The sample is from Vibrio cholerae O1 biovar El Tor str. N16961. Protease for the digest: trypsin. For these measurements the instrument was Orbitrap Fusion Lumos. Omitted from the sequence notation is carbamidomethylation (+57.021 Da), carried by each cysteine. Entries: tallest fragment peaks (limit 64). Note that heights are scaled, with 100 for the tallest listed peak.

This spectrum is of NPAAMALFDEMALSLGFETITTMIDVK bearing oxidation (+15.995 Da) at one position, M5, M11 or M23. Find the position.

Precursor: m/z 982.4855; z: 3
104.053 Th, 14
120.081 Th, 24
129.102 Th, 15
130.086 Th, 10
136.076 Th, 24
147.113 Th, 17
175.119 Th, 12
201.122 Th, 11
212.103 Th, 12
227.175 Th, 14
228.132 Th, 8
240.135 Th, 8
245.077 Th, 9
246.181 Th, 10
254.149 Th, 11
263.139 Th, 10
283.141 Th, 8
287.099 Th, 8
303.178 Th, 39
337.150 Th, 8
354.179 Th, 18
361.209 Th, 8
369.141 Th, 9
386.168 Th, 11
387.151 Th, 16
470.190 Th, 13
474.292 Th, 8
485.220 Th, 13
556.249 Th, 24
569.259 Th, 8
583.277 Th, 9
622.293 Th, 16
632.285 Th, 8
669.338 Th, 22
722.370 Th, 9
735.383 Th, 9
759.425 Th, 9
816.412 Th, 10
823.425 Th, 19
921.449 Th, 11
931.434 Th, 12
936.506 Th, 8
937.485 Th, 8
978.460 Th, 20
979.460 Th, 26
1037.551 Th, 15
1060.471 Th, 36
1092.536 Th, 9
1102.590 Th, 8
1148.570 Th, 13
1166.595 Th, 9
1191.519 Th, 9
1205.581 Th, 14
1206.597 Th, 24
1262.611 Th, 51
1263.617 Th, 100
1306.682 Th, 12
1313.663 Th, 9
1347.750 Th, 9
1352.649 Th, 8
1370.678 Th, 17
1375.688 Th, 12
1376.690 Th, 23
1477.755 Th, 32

The modification is on M23: NPAAMALFDEMALSLGFETITTM[+15.9949]IDVK. y7 at 823.425, y9 at 1037.551 and y12 at 1370.678 can be matched with the modification on M23, but not with it on M11. Putting the modification on M23 matches b6 at 556.249, y7 at 823.425 and b10 at 1060.471; putting it on M5 does not.

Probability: 0.99
What each peak is: {"104.053": "Imm-M", "120.081": "Imm-F", "129.102": "y1-H2O", "130.086": "y1-NH3", "147.113": "y1", "212.103": "b2", "240.135": "internal PAA", "246.181": "y2", "283.141": "b3", "337.150": "b4-NH3", "354.179": "b4", "361.209": "y3", "474.292": "y4", "485.220": "b5", "556.249": "b6", "669.338": "b7", "722.370": "y6", "759.425": "y7-CH4SO", "816.412": "b8", "823.425": "y7", "931.434": "b9", "936.506": "y8", "1037.551": "y9", "1060.471": "b10", "1166.595": "y10", "1191.519": "b11", "1306.682": "y12-CH4SO", "1313.663": "y11", "1370.678": "y12"}
Likely also present: VNGDVTIGGGLGGEIGFDAGR [z=2] - y1 175.119, y3 303.178, b4 386.168, y6 622.293, y7 735.383, y10 978.460, y12 1148.570, y14 1262.611, y15 1375.688